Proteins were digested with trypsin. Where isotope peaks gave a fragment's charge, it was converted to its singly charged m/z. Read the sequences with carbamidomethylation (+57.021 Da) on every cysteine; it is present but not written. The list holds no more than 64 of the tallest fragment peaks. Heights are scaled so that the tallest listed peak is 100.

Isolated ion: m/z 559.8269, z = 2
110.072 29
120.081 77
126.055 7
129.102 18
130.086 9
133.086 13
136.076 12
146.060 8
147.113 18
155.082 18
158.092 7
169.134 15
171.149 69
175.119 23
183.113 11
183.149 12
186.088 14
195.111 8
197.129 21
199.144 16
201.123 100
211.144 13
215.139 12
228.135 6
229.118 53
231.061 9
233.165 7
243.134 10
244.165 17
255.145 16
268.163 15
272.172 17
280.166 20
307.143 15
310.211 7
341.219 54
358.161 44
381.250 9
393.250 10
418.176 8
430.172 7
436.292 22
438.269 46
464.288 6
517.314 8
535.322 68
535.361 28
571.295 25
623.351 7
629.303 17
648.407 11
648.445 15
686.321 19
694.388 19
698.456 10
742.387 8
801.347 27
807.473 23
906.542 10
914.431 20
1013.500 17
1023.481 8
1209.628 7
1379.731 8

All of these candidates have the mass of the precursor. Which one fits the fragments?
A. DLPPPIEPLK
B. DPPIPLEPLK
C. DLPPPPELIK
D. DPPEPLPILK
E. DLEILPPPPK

Best fit: E
Matched b and y ions stand at 2 for A, 1 for B, 2 for C, 1 for D and 10 for E.

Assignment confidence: confident, 99%
Fragment matches:
147.113: y1
244.165: y2
341.219: y3
438.269: y4
535.322: y5
268.163: y5++
648.407: y6
381.250: y7++
229.118: b2
358.161: b3
129.102: y1-H2O
130.086: y1-NH3
201.123: a2